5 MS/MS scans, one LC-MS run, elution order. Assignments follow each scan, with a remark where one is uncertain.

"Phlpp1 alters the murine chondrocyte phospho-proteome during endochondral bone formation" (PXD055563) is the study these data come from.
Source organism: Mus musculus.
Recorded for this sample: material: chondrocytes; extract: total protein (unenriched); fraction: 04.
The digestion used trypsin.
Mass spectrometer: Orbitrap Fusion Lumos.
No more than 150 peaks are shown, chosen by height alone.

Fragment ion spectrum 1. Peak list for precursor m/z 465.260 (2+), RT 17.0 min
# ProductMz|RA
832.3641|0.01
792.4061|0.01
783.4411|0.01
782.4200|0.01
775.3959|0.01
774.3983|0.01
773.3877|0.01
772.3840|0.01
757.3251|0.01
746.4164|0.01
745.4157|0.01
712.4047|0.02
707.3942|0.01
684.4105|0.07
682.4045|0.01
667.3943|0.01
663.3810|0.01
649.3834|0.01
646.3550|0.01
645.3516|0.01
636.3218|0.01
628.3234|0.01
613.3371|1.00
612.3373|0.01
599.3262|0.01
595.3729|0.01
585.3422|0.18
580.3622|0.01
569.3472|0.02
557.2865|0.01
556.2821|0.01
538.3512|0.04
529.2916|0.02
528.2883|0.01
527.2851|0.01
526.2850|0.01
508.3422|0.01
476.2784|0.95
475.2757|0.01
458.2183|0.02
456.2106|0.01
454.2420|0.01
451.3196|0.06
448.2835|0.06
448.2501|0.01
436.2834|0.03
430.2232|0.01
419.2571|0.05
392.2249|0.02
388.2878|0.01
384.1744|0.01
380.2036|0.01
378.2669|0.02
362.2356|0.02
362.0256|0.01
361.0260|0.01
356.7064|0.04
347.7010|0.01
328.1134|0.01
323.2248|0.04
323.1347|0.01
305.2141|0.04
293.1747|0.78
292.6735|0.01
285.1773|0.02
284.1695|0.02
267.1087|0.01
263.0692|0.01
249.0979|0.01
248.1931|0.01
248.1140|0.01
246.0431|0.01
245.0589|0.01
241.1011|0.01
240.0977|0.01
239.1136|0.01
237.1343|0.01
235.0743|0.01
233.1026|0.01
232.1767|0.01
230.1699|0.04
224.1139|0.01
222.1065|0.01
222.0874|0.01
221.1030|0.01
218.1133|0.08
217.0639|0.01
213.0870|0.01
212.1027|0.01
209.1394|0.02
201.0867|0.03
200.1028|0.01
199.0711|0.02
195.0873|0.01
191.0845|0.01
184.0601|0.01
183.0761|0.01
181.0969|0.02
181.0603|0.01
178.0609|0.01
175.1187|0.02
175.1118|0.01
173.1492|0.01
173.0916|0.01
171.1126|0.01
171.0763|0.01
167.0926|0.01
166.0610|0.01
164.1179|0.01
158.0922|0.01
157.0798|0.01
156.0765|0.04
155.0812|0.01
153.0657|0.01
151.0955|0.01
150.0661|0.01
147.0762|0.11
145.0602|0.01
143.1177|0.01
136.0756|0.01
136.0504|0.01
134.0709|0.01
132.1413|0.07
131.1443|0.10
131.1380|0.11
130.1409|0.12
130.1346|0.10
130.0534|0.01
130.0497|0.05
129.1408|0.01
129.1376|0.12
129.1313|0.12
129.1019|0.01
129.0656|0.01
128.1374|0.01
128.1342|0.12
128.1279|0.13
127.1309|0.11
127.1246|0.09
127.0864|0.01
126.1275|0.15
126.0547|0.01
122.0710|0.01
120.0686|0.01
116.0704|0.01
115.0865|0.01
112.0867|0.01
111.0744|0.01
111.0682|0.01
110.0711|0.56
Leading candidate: [TMTpro]-GGGHVAQ, 0.95
Monoisotopic mass: 928.5051 Da
Bonds covered: 6 of 6
Measured neutral mass: 928.505 Da
Order not fixed by the main ion series: none
Labelled peaks: 147.08 = y1 | 218.11 = y2 | 454.24 = y4 | 362.24 = b1 | 419.26 = b2 | 476.28 = b3 | 613.34 = b4 | 712.40 = b5 | 356.71 = b5++ | 783.44 = b6 | 392.22 = b6++ | 129.07 = y1-H2O | 200.10 = y2-H2O | 201.09 = y2-NH3 | 347.70 = b5-H2O++ | 448.28 = a3 | 585.34 = a4 | 684.41 = a5 | 143.12 = internal VA-CO | 167.09 = internal GH-CO | 171.11 = internal VA | 195.09 = internal GH | 209.14 = internal HV-CO | 237.13 = internal HV | 110.07 = immonium H | 305.21 = cleaved tag | 126.13 = reporter ion | 127.12 = reporter ion | 127.13 = reporter ion | 128.13 = reporter ion | 128.13 = reporter ion | 128.14 = reporter ion | 129.13 = reporter ion | 129.14 = reporter ion | 129.14 = reporter ion | 130.13 = reporter ion | 130.14 = reporter ion | 131.14 = reporter ion | 131.14 = reporter ion | 132.14 = reporter ion | 111.07 = immonium H 13C

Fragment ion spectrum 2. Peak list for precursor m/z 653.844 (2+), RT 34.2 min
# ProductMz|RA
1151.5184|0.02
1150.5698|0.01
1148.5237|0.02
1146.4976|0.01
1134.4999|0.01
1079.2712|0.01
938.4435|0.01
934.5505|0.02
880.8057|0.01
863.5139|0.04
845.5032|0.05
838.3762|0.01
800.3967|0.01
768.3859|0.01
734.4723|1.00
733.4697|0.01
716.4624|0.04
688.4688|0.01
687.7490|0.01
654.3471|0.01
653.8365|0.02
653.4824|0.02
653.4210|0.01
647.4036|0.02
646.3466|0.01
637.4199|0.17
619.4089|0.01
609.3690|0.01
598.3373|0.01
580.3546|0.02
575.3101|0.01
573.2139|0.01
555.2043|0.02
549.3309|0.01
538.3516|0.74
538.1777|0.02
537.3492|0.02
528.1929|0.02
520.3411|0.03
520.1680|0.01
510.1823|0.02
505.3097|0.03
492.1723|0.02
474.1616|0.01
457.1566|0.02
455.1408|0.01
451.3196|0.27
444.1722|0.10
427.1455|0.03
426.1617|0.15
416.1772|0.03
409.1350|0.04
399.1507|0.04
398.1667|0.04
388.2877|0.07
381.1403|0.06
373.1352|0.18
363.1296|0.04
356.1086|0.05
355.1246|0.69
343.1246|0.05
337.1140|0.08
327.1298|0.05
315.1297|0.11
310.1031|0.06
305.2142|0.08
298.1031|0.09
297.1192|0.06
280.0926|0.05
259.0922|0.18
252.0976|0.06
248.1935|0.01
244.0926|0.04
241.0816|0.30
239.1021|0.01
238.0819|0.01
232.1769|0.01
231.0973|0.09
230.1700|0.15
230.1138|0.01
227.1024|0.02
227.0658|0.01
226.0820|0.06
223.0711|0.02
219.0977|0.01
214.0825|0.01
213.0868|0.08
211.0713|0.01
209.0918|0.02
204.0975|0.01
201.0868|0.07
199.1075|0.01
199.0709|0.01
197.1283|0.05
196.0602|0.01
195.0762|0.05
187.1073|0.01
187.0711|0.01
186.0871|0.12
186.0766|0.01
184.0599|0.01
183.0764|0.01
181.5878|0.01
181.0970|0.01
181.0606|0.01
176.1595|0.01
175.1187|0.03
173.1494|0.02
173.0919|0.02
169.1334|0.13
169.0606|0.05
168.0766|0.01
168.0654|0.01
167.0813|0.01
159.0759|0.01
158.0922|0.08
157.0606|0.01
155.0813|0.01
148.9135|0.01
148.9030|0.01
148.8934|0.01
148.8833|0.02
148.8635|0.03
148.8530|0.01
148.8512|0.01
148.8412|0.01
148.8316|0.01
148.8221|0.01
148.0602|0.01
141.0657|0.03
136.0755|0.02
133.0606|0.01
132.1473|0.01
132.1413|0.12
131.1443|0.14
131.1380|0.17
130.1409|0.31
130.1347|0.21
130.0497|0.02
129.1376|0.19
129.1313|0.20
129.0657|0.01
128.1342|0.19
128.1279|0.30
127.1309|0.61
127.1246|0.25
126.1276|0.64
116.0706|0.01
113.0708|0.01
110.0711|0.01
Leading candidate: EENAEPVSK[TMTpro], 0.99
Monoisotopic mass: 1305.6737 Da
Bonds covered: 7 of 8
Measured neutral mass: 1305.673 Da
Order not fixed by the main ion series: none
Labelled peaks: 451.32 = y1 | 538.35 = y2 | 637.42 = y3 | 734.47 = y4 | 863.51 = y5 | 934.55 = y6 | 259.09 = b2 | 373.14 = b3 | 444.17 = b4 | 573.21 = b5 | 520.34 = y2-H2O | 619.41 = y3-H2O | 716.46 = y4-H2O | 845.50 = y5-H2O | 241.08 = b2-H2O | 355.12 = b3-H2O | 356.11 = b3-NH3 | 426.16 = b4-H2O | 427.15 = b4-NH3 | 555.20 = b5-H2O | 231.10 = a2 | 416.18 = a4 | 158.09 = internal NA-CO | 169.13 = internal PV-CO | 173.09 = internal AE-CO | 183.08 = internal AE-H2O | 186.09 = internal NA | 187.11 = internal VS | 197.13 = internal PV | 199.11 = internal EP-CO | 201.09 = internal AE | 209.09 = internal EP-H2O | 226.08 = internal EN-H2O | 227.10 = internal EP | 244.09 = internal EN | 297.12 = internal ENA-H2O | 315.13 = internal ENA | 305.21 = cleaved tag | 126.13 = reporter ion | 127.12 = reporter ion | 127.13 = reporter ion | 128.13 = reporter ion | 128.13 = reporter ion | 129.13 = reporter ion | 129.14 = reporter ion | 130.13 = reporter ion | 130.14 = reporter ion | 131.14 = reporter ion | 131.14 = reporter ion | 132.14 = reporter ion | 132.15 = reporter ion

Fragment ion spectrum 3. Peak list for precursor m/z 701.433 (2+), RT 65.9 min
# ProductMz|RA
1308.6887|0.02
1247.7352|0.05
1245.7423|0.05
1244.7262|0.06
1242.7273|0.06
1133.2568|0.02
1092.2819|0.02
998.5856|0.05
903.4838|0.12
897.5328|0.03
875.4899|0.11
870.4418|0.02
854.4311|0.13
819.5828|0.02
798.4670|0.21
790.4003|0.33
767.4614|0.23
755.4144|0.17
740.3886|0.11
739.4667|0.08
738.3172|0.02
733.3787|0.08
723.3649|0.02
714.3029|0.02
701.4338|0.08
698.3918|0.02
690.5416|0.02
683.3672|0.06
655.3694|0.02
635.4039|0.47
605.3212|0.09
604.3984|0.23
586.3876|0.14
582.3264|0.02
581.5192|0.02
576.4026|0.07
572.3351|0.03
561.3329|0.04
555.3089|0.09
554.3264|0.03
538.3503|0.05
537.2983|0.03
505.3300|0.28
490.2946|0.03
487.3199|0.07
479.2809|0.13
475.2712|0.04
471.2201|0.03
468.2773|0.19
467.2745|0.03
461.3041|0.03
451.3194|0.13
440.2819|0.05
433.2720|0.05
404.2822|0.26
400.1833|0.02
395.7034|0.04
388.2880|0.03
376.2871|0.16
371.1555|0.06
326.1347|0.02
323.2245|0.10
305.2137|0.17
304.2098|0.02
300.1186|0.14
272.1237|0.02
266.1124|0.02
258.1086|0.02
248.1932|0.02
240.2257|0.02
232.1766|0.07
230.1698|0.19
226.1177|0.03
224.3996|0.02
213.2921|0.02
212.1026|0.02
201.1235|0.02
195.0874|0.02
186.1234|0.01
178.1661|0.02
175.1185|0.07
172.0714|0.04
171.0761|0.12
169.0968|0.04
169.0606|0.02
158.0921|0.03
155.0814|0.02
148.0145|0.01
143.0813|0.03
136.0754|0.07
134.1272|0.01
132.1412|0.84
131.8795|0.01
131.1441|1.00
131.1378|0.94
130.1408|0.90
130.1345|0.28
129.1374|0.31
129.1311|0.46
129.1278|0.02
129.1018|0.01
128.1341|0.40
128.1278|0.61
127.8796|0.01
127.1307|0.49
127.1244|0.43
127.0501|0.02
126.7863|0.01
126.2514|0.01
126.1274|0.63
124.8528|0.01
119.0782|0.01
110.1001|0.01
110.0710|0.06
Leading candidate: unassigned
Measured neutral mass: 1400.851 Da

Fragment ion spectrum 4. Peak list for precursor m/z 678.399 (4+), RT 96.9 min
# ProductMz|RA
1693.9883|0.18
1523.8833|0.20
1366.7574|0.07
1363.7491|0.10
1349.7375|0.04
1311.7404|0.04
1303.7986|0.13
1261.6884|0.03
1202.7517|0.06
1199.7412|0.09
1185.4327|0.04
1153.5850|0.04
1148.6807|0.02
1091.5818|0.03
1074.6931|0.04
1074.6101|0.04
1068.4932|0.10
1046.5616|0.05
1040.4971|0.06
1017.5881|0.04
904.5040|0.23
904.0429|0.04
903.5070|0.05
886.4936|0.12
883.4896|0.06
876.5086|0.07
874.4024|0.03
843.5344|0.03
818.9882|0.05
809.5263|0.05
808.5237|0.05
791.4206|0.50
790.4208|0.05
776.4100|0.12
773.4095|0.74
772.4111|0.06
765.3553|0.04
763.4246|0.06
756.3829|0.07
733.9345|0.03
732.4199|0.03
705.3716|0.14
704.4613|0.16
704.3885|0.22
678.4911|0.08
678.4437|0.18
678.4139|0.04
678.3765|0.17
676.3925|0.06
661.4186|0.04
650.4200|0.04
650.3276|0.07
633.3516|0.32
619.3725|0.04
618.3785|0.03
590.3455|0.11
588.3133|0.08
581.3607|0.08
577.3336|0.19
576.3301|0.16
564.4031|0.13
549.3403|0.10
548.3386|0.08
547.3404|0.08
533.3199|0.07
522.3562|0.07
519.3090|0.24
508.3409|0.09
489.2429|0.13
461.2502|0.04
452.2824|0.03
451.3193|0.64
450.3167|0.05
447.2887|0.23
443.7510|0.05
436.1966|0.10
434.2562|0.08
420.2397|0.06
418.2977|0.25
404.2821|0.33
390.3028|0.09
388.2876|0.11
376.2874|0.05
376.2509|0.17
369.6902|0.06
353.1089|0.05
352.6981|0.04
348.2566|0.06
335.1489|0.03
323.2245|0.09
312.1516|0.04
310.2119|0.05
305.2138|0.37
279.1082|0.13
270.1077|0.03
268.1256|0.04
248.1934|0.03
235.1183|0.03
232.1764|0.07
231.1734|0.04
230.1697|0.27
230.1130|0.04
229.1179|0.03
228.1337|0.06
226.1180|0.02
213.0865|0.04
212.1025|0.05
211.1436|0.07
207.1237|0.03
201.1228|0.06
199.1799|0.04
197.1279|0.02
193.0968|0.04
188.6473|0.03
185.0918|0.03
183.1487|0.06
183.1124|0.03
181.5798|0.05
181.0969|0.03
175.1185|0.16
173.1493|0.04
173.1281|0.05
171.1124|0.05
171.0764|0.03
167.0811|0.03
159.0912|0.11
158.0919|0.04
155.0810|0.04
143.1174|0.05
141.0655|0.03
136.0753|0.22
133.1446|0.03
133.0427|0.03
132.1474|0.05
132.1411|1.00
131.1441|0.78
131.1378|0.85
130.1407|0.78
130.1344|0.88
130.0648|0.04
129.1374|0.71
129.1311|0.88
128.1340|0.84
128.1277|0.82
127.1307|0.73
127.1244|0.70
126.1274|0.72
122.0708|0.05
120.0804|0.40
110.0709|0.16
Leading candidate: [TMTpro]-VN[Deamidated]NASLIGLGYTQTLRPGVK[TMTpro], 0.95
Monoisotopic mass: 2709.5674 Da
Bonds covered: 15 of 19
Measured neutral mass: 2709.567 Da
Order not fixed by the main ion series: T14-R16, P17-V19
Labelled peaks: 451.32 = y1 | 704.46 = y4 | 1074.69 = y7 | 1202.75 = y8 | 1303.80 = y9 | 733.93 = y10++ | 1523.88 = y11 | 818.99 = y12++ | 1693.99 = y13 | 904.04 = y14++ | 404.28 = b1 | 519.31 = b2 | 633.35 = b3 | 704.39 = b4 | 791.42 = b5 | 904.50 = b6 | 1017.59 = b7 | 1074.61 = b8 | 843.53 = y5-NH3 | 773.41 = b5-H2O | 886.49 = b6-H2O | 376.29 = a1 | 676.39 = a4 | 763.42 = a5 | 876.51 = a6 | 228.13 = internal GLG | 136.08 = immonium Y | 305.21 = cleaved tag | 126.13 = reporter ion | 127.12 = reporter ion | 127.13 = reporter ion | 128.13 = reporter ion | 128.13 = reporter ion | 129.13 = reporter ion | 129.14 = reporter ion | 130.13 = reporter ion | 130.14 = reporter ion | 131.14 = reporter ion | 131.14 = reporter ion | 132.14 = reporter ion | 132.15 = reporter ion | 133.14 = reporter ion

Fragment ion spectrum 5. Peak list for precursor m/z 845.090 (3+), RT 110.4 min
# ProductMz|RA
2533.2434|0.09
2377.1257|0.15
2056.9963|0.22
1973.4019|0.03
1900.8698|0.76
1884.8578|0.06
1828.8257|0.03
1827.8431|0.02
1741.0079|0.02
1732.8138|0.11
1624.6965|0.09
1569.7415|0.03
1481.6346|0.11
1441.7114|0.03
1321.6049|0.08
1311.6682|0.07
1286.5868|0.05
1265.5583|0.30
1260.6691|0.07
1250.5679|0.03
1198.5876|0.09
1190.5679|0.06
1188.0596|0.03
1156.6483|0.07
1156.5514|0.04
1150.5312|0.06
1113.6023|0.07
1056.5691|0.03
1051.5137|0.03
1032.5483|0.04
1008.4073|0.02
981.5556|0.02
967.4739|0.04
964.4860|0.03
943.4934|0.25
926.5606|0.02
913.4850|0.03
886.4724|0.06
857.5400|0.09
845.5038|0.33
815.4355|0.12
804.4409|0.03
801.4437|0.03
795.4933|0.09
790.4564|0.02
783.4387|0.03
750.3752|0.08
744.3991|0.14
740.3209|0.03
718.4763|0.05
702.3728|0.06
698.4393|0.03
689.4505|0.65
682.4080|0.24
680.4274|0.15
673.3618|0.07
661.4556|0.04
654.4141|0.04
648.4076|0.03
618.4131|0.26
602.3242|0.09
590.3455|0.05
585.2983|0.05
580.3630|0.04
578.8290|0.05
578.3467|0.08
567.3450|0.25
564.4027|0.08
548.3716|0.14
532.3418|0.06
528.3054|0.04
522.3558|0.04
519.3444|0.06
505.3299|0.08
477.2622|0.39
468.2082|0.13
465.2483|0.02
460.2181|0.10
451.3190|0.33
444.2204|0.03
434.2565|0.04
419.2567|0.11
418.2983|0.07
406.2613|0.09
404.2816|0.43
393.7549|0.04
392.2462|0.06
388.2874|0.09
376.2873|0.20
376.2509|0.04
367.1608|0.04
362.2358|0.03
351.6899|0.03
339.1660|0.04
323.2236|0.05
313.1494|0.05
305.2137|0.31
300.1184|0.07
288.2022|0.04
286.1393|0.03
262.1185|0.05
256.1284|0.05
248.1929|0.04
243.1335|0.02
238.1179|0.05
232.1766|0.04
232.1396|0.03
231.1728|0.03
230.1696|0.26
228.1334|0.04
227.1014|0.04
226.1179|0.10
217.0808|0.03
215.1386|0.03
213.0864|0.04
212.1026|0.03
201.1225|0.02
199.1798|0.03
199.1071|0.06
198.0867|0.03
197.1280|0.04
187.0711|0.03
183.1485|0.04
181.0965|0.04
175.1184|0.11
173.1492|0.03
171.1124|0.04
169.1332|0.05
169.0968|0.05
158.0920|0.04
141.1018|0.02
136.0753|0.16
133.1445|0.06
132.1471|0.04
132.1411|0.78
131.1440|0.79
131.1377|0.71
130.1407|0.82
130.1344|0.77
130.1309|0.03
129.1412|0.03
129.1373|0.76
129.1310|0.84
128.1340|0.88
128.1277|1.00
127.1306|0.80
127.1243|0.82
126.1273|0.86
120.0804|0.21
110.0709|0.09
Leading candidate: no confident match
Measured neutral mass: 2532.248 Da